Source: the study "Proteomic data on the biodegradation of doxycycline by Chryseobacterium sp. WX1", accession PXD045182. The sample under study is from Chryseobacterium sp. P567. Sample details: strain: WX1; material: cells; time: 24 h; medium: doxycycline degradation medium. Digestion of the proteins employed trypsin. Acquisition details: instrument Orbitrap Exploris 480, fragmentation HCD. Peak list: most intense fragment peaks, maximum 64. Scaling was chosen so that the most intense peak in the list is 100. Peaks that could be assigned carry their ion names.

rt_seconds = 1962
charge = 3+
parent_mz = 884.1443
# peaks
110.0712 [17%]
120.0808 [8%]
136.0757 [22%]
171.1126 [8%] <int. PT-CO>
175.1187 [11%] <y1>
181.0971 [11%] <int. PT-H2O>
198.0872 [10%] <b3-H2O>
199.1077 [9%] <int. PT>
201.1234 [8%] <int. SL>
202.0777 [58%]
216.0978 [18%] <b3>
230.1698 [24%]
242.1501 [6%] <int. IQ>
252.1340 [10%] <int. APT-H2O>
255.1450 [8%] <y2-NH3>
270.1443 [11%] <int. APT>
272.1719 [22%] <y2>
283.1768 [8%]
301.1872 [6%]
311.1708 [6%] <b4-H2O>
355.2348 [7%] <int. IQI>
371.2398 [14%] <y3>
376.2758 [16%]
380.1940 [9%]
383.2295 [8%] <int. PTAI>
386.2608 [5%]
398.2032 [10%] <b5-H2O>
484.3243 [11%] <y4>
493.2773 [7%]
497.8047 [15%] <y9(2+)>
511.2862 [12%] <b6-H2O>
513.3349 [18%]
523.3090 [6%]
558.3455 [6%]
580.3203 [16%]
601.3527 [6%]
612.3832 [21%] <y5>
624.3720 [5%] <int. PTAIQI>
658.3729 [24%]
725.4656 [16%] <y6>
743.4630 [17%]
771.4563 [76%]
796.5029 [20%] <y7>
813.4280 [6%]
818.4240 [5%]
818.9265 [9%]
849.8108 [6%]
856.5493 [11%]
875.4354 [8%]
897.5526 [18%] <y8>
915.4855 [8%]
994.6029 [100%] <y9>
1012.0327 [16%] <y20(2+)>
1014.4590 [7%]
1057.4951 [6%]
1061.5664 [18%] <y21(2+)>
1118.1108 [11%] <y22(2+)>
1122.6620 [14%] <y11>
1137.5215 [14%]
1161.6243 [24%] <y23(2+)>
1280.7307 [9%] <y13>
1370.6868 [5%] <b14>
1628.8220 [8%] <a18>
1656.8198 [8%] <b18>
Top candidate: AGSLSLVTRPTGDDGTGAPTAIQIVPR
Conf.: near certain
Molecular formula: C113H192N34O39
Calculated mass: 2649.4086 Da
Precursor error: +0.9 ppm
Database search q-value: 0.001
Protein match: NTF2-like N-terminal transpeptidase (EU348_18255, A0A411DRM0)
Residues: 130-156
Measured neutral mass: 2649.411 Da
Stretches of unproven order: A1-S3, T8-D14, G15-T16, G17-A18